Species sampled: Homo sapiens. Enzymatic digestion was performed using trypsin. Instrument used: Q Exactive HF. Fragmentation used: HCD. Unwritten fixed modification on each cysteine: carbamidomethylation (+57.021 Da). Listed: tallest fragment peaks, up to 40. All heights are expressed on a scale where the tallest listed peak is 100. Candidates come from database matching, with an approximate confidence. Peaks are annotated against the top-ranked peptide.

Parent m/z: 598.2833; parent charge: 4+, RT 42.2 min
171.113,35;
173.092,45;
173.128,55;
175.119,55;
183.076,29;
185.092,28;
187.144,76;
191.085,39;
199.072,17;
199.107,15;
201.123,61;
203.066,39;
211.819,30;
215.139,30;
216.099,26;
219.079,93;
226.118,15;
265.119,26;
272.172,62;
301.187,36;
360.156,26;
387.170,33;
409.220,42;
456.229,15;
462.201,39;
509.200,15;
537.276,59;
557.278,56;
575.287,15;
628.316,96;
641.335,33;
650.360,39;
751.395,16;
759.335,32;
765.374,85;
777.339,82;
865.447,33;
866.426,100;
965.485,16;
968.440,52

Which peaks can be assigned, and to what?
175.119 y1 +R; 456.229 y4 +SHG; 557.278 y5 +T; 628.316 y6 +A; 765.374 y7 +H; 866.426 y8 +T; 965.485 y9 +V; 219.079 b2 +M[Oxidation]A; 462.201 b5 +SVG; 575.287 b6 +L; 777.339 b8 +SD; 387.170 b4-H2O; 759.335 b8-H2O; 191.085 a2; 171.113 int. GL; 173.092 int. AT; 173.128 int. LS-CO; 201.123 int. LS; 203.066 int. SD; 409.220 int. VTHA

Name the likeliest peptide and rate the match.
{"M[Oxidation]ASVGLSDIAM[Oxidation]DTTVTHATSHGR": "99%"}

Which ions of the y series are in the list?
y1, y4, y5, y6, y7, y8 and y9.